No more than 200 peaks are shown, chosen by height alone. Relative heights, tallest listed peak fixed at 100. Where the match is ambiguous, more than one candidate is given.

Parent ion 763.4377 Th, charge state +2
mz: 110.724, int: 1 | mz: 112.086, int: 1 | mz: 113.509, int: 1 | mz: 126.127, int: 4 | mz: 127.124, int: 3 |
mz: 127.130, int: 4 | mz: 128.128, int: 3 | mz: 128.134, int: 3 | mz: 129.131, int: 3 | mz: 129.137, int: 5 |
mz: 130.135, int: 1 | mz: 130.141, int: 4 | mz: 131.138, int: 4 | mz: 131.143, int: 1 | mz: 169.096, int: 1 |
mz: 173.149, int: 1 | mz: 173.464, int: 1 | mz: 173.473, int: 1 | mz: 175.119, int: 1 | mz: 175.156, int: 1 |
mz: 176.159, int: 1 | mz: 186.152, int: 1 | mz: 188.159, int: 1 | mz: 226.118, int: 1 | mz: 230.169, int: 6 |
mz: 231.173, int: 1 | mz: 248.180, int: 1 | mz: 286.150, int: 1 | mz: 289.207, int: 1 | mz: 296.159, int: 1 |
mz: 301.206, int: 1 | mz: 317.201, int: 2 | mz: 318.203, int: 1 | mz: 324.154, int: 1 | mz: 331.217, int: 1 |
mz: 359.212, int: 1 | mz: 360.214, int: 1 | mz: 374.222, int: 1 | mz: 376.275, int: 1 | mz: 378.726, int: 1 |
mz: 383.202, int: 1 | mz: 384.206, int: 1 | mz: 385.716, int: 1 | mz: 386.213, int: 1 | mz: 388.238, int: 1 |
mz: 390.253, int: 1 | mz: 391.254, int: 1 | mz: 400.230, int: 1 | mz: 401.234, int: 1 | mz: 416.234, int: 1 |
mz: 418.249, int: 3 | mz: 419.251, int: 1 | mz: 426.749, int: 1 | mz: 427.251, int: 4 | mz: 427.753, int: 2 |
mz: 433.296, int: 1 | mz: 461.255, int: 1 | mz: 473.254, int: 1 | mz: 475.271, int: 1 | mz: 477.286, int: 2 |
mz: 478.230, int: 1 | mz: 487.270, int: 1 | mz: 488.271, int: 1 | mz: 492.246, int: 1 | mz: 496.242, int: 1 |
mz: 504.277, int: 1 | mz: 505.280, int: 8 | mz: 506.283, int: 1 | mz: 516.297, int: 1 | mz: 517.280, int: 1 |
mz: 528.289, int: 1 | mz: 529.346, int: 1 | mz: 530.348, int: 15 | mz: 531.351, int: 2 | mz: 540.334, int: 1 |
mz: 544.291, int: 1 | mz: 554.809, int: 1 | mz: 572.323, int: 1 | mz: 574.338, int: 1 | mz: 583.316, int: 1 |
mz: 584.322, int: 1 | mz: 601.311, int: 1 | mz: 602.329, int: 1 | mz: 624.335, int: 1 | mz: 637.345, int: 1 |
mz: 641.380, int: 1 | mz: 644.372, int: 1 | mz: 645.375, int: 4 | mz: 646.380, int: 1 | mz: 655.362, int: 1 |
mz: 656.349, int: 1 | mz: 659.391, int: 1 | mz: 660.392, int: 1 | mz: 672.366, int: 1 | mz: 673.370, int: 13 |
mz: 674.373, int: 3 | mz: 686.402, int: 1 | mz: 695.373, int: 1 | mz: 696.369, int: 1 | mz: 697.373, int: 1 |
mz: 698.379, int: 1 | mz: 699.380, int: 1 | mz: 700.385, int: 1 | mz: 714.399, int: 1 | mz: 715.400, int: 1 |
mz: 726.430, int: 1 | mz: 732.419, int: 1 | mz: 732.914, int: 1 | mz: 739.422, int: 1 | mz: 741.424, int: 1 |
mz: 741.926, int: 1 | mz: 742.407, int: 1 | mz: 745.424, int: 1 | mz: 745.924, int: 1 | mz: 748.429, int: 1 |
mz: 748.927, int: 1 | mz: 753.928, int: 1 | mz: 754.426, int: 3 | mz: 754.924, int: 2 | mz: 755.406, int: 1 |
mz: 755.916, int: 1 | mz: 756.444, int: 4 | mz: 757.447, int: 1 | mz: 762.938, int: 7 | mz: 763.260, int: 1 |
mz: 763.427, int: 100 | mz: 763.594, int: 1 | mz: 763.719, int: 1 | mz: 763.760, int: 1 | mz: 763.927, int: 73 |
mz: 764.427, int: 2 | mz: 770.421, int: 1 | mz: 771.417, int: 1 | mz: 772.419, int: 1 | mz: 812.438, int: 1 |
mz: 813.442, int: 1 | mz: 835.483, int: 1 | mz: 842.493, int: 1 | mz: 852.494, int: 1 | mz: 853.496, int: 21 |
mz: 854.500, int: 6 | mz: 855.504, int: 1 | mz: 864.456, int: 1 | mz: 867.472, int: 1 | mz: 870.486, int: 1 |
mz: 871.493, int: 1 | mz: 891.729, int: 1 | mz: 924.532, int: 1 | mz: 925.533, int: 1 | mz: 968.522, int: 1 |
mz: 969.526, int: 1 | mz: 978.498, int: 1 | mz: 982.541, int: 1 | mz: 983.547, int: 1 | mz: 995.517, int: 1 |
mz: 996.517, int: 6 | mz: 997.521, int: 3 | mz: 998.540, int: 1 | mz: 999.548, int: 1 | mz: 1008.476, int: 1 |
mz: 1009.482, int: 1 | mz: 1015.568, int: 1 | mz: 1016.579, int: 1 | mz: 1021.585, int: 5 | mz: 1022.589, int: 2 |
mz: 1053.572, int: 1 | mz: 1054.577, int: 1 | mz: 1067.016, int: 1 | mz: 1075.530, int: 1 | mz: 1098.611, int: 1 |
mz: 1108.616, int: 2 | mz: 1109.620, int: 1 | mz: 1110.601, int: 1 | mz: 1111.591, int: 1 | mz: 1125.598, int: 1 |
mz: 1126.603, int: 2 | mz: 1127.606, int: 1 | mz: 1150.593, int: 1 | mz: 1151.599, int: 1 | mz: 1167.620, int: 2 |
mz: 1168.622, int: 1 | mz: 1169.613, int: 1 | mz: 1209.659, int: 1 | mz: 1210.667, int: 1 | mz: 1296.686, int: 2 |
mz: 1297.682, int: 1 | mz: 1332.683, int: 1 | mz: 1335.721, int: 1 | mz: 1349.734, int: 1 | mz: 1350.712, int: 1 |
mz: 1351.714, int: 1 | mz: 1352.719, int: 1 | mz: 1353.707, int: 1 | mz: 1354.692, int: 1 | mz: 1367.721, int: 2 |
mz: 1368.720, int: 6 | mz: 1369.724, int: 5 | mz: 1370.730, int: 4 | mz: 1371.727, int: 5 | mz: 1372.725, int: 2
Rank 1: [TMT6plex]-STSPAPPEPGK[TMT6plex] [highly likely]
Mods: a TMT 6/10/11-plex tag on the N-terminus and a TMT 6/10/11-plex tag on K11
Chemical formula: C62[13C]8H114N14[15N]2O21
Calculated monoisotopic mass: 1524.8554 Da
Error: +3.6 ppm
From protein: 2-isopropylmalate synthase (CTHT_0012270, G0S142)
Protein positions: 465-475
Taxon: Chaetomium thermophilum
Observed mass: 1524.861 Da
Interpreted peaks: y1 376.275, y2 433.296, y3 530.348, y4 659.391, y5 756.444, y5^2 378.726, y6 853.496, y6^2 427.251, y7 924.532, y8 1021.585, y9 1108.616, y9^2 554.809, y10 1209.659, b1 317.201, b2 418.249, b3 505.280, b4 602.329, b5 673.370, b6 770.421, b7 867.472, b8 996.517, b10 1150.593, y4-H2O 641.380, y5-NH3 739.422, y6-H2O 835.483, b3-H2O 487.270, b4-H2O 584.322, b5-H2O 655.362, b8-H2O 978.498, a1 289.207, a2 390.253, a3 477.286, a4 574.338, a5 645.375, a8 968.522, p-H2O^2 754.426, PA internal 169.096, PPE internal 324.154, PPEPG internal 478.230, PAPPE internal 492.246, whole tag 230.169, reporter ion 126.127, reporter ion 127.124, reporter ion 127.130, reporter ion 128.128, reporter ion 128.134, reporter ion 129.131, reporter ion 129.137, reporter ion 130.135, reporter ion 130.141, reporter ion 131.138, reporter ion 131.143, whole tag+i 231.173, b1+i 318.203, a2+i 391.254, b2+i 419.251, y6^2+i 427.753, b3-H2O+i 488.271, b3+i 506.283, y3+i 531.351, a5+i 646.380, y4+i 660.392, b5+i 674.373, p-H2O^2+i 754.924, y5+i 757.447, y6+i 854.500, y6+2i 855.504, y7+i 925.533, a8+i 969.526, b8+i 997.521, y8+i 1022.589, y9+i 1109.620, b10+i 1151.599, y10+i 1210.667
Probable co-eluting peptide: [TMT6plex]-EGGAGIGVQQPQR, charge 2, m/z 763.42; its peaks: y1 175.119, y3 400.230, b2 416.234, b3 473.254, y4 528.289, b4 544.291, b5 601.311, y5 656.349, b6 714.399, b7 771.417, y7 812.438, b8 870.486, y9 982.541, b9 998.540, y10 1053.572, y11 1110.601, b10 1126.603, y12 1167.620, b12 1351.714

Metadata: Sample: Thermochaetoides thermophila. The sample: strain: CGMCC 3.17990; material: mycelium; medium: CCM medium; time: 3 days growth; temperature: 30, 50 and 55 °C mixed in one TMT set; fraction: 14. The digest was prepared with trypsin. Which instrument and fragmentation? Q Exactive Plus and HCD.